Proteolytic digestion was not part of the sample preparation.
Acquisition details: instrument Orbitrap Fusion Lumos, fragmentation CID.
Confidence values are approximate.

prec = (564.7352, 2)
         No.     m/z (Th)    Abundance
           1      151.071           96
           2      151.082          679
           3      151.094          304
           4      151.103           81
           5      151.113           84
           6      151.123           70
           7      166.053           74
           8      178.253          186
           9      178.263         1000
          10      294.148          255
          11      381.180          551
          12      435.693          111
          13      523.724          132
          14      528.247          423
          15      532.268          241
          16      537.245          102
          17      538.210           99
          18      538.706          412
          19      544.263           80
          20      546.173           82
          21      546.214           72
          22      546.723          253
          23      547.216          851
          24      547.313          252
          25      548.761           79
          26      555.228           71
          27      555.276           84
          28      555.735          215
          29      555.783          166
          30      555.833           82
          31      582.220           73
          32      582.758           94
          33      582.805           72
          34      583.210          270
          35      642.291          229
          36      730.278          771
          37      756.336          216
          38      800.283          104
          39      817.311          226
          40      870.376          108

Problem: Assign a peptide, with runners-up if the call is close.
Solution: EENNNFSKM(ox), 0.99

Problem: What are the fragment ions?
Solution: 166.053 -> y1, 294.148 -> y2, 381.180 -> y3, 528.247 -> y4, 642.291 -> y5, 756.336 -> y6, 870.376 -> y7, 435.693 -> y7++, 583.210 -> b5-H2O, 730.278 -> b6-H2O, 817.311 -> b7-H2O, 555.735 -> precursor-H2O++

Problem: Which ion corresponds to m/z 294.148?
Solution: m/z 294.148 is y2: the last 2 residues (KM), charge 1+.

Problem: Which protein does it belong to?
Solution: Stathmin (STMN1, P16949), residues 88 to 96; it is shared, with other genes numbering 1.

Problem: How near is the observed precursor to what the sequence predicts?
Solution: We calculate m/z 564.7349, so the error is +0.5 ppm.

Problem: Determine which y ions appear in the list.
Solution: y1, y2, y3, y4, y5, y6 and y7.